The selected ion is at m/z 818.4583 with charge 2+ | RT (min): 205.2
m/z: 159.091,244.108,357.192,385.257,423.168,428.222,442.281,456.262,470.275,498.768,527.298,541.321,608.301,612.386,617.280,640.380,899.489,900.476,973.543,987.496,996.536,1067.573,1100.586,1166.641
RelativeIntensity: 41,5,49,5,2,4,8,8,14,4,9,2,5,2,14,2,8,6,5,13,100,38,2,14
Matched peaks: 159.09 immonium W, 244.11 int GW, 357.19 b3, 442.28 a4, 456.26 int GWLV, 470.28 b4, 498.77 y10^2, 612.39 a6, 640.38 b6, 899.49 y9, 996.54 y10, 1067.57 y11, 1166.64 y12
Potential peptides:
1) LGWLVAPPGAVADLEK (probable)
Modifications: none
Theoretical neutral mass: 1634.9032 Da
From protein: Aminotransferase (PP_4692, Q88DX6)
Protein positions: 243-258
Organism: Pseudomonas putida
Neutral mass: 1634.902 Da
Order not fixed by the main ion series: L1-W3, P8-K16

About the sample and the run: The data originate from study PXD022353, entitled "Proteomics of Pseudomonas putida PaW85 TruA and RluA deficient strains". Derived from Pseudomonas putida KT2440. Experimental condition: strain: PaW85 (KT2440 isogenic); material: whole cells; genotype: rluA deletion; medium: M9 glucose + casamino acids; time: mid-log phase. Proteins were subjected to digestion with trypsin. The mass spectrometer was LTQ Orbitrap XL.